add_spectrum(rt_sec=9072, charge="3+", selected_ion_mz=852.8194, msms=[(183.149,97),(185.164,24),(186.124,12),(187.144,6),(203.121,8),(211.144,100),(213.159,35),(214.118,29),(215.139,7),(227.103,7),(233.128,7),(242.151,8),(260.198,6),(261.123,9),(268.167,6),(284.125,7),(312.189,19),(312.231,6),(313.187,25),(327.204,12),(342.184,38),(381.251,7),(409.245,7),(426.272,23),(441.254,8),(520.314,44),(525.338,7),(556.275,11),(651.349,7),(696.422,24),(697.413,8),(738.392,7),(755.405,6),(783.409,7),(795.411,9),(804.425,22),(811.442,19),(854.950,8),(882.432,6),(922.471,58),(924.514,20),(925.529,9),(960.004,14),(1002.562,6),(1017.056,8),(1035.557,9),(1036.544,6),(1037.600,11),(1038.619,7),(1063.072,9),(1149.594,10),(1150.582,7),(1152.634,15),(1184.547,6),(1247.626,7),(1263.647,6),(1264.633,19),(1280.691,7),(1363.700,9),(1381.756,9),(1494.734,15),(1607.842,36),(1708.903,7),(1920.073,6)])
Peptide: VLVNVLPLTPETQDIIDTGLLHR
Confidence in the match: 99%
Close rivals: none
Elemental formula: C115H194N30O35 | Theoretical neutral mass: 2555.4323 Da | Precursor error: +1.6 ppm | Explained intensity: 34% | Backbone bonds with an ion: 14 of 22 | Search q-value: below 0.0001 | Protein: 2-ketoacid reductase (ycdW, Q1LS72) | Location: 194-216 | Protein's organism: Cupriavidus metallidurans | Precursor neutral mass: 2555.436 Da | Residues the ladder does not order: V1-L2, P7-L8, P10-E11, T18-R23
Matched peaks: a2 = 185.164, b2 = 213.159, b3 = 312.231, int. VNV = 313.187, int. LVN = 327.204, b4-NH3 = 409.245, b4 = 426.272, b5 = 525.338, y6 = 696.422, y14-H2O^2+ = 795.411, y14^2+ = 804.425, y7 = 811.442, y15^2+ = 854.950, y8 = 924.514, y17^2+ = 960.004, y9 = 1037.600, y10 = 1152.634, y11-NH3 = 1263.647, y11 = 1280.691, y12 = 1381.756, y14 = 1607.842, y15 = 1708.903

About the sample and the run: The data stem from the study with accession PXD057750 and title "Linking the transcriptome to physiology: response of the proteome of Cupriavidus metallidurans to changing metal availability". Sample source (organism): Cupriavidus metallidurans CH34. Experimental condition: medium: Tris-buffered mineral salt medium with sodium gluconate. The proteins underwent trypsin digestion. The fragmentation method was HCD, and the measurements were made on Orbitrap Exploris 480.